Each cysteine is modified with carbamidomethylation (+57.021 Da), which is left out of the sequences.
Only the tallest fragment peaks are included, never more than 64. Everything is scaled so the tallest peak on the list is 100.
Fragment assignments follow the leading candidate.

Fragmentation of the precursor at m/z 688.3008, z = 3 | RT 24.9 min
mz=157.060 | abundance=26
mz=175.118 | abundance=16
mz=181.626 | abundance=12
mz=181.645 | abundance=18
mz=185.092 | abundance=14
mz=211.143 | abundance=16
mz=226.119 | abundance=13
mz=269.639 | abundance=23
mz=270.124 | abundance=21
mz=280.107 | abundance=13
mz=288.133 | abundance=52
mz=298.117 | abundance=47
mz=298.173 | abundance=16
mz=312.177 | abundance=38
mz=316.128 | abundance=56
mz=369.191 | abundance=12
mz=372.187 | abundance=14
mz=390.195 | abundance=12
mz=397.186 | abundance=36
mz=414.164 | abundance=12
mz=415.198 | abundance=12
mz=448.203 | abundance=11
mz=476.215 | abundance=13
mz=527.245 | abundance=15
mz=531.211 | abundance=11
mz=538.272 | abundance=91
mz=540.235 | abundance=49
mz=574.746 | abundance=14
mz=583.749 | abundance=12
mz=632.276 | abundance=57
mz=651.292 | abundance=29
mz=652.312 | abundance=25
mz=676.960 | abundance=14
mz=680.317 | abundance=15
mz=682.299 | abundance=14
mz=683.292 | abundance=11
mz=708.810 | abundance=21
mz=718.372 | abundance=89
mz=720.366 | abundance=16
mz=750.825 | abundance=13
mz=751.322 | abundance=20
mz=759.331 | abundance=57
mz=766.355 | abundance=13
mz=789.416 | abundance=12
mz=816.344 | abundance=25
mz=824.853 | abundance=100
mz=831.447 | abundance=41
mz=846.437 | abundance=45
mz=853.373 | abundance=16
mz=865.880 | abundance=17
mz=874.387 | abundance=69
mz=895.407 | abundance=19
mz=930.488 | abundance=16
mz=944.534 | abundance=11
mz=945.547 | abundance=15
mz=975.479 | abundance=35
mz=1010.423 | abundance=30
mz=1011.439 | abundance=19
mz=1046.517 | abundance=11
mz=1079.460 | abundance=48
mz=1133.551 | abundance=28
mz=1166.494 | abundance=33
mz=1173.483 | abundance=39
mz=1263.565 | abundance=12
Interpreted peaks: 175.118 is y1 +R, 312.177 is y2 +H, 538.272 is y4 +PE, 269.639 is y4++, 652.312 is y5 +N, 766.355 is y6 +N, 895.407 is y7 +E, 448.203 is y7++, 1010.423 is y8 +D, 1173.483 is y9 +Y, 651.292 is y10++ +K, 708.810 is y11++ +D, 759.331 is y12++ +T, 824.853 is y13++ +M, 874.387 is y14++ +V, 316.128 is b2 +EW, 415.198 is b3 +V, 750.825 is y12-NH3++, 816.344 is y13-NH3++, 865.880 is y14-NH3++, 298.117 is b2-H2O, 397.186 is b3-H2O, 288.133 is a2, 682.299 is precursor-H2O+++, 476.215 is int(MTDK), 751.322 is y12-NH3++ isotope
Best match: EWVMTDKYDENNPEHR, probability 0.99
Modifications: none; Matched intensity: 51%; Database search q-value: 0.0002; From protein: Sterol 24-C-methyltransferase ERG6 (ERG6, P25087); Termini: one end was not made by the enzyme

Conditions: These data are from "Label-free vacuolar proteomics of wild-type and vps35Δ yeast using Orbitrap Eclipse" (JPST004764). The biological material was derived from Saccharomyces cerevisiae. The sample: strain: BY4741; material: isolated vacuoles; genotype: vps35 deletion; time: stationary phase. Digested with trypsin. Fragment spectra were generated by HCD and measured on Orbitrap Eclipse.